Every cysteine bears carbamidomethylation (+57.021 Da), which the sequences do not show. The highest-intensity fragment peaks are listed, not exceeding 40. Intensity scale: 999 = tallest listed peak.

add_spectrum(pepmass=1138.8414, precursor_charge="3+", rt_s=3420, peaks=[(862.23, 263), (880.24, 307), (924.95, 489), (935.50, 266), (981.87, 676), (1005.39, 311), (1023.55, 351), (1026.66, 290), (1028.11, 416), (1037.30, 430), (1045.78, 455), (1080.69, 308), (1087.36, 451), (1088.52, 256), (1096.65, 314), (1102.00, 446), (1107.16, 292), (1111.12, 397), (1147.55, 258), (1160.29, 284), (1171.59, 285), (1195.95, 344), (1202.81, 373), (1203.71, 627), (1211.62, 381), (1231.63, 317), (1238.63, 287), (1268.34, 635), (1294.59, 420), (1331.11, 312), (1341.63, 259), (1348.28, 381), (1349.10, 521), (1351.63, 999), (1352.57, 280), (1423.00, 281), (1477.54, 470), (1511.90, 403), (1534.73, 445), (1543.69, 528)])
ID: (+27.99)-EAESCDCLQGFQICHSLGGGTGSGM(+15.99)GTLLISK (20%) / EAES(+27.99)CDCLQGFQICHSLGGGTGSGM(+15.99)GTLLISK (15%)
Measured neutral mass: 3413.502 Da
Interpreted peaks for the first candidate:
935.50	y9
1294.59	y14
1351.63	y15
924.95	y19++
981.87	y20++
1045.78	y21++
1147.55	y23++
1211.62	y24++
1268.34	y25++
1348.28	y26++
880.24	b7
1534.73	b29++
862.23	b7-H2O
1160.29	b10-H2O or b21-NH3++
1352.57	y15 isotope

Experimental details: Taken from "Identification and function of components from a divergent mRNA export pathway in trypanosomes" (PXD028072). Biological source: Trypanosoma cruzi Dm28c. Sample details: strain: Dm28c; treatment: pull-down bait TcSub2. The digestion used trypsin. MS/MS acquired on LTQ Orbitrap XL ETD. Expect fragment mass errors of up to 0.5 m/z.